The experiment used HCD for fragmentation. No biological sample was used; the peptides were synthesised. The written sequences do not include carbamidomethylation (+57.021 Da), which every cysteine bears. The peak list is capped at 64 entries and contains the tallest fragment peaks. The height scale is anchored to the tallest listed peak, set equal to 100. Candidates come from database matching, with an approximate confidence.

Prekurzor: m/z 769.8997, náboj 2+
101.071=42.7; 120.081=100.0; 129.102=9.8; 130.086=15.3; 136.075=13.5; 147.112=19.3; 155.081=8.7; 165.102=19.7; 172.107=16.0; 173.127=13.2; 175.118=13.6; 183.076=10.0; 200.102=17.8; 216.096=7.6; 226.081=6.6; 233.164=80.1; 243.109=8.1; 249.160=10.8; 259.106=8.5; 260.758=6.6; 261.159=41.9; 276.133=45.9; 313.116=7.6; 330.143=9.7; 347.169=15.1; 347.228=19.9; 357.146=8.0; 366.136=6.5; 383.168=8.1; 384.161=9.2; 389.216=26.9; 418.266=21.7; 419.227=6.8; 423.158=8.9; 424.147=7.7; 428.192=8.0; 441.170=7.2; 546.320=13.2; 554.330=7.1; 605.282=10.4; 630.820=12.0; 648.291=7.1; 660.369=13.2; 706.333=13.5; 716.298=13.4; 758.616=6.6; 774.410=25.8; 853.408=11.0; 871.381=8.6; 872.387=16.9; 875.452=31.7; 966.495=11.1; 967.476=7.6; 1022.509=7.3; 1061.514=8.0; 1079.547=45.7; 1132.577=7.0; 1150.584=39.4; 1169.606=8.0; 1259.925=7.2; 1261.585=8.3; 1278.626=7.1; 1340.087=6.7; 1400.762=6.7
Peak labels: 147.112 -> y1 +K | 347.228 -> y3 +SI | 418.266 -> y4 +A | 546.320 -> y5 +Q | 660.369 -> y6 +N | 774.410 -> y7 +N | 875.452 -> y8 +T | 1022.509 -> y9 +F | 1079.547 -> y10 +G | 1150.584 -> y11 +A | 1278.626 -> y12 +Q | 261.159 -> b2 +IF | 389.216 -> b3 +Q | 129.102 -> y1-H2O | 130.086 -> y1-NH3 | 1132.577 -> y11-H2O | 630.820 -> y12-H2O(2+) | 1261.585 -> b12-H2O | 233.164 -> a2 | 172.107 -> internal QA-CO | 200.102 -> internal QA | 216.096 -> internal TN | 243.109 -> internal NQ | 276.133 -> internal FQ | 347.169 -> internal FQA | 101.071 -> imm Q | 120.081 -> imm F
Suggested sequence: IFQAGFTNNQASIK (confidence 99%)
Modified residues: none
Elemental formula: C69H107N19O21
Calculated monoisotopic mass: 1537.7889 Da
Cleavages seen: 11 of 13
Observed mass: 1537.785 Da